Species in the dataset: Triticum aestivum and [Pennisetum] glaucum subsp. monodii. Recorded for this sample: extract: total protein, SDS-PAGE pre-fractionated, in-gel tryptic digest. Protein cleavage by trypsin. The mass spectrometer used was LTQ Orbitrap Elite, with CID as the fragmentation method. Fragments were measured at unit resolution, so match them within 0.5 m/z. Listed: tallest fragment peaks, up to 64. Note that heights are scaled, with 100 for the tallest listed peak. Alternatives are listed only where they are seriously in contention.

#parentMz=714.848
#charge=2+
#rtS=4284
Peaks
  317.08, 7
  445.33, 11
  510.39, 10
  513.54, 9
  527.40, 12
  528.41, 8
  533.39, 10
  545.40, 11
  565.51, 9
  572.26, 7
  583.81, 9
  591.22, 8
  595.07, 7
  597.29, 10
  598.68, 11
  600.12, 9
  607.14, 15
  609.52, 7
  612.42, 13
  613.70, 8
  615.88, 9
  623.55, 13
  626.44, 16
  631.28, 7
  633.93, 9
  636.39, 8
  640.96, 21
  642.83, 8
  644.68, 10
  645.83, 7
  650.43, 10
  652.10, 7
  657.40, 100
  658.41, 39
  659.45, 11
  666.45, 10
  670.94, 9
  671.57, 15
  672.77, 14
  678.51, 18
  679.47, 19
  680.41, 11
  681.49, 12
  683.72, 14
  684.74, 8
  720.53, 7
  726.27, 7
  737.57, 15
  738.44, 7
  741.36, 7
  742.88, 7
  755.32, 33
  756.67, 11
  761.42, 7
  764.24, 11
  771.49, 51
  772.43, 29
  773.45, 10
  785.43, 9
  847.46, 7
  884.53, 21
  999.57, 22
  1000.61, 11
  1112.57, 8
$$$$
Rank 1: MGQLDLNPDGNVR, 0.99
Calculated mass: 1427.6827 Da
Intensity explained: 31%
Backbone bonds with an ion: 6 of 12
Fragment assignments: b3 at 317.08 | y4 at 445.33 | b5 at 545.40 | y6 at 657.40 | b7-NH3 at 755.32 | y7 at 771.49 | y8 at 884.53 | y9 at 999.57 | y9 iso1 at 1000.61 | y10 at 1112.57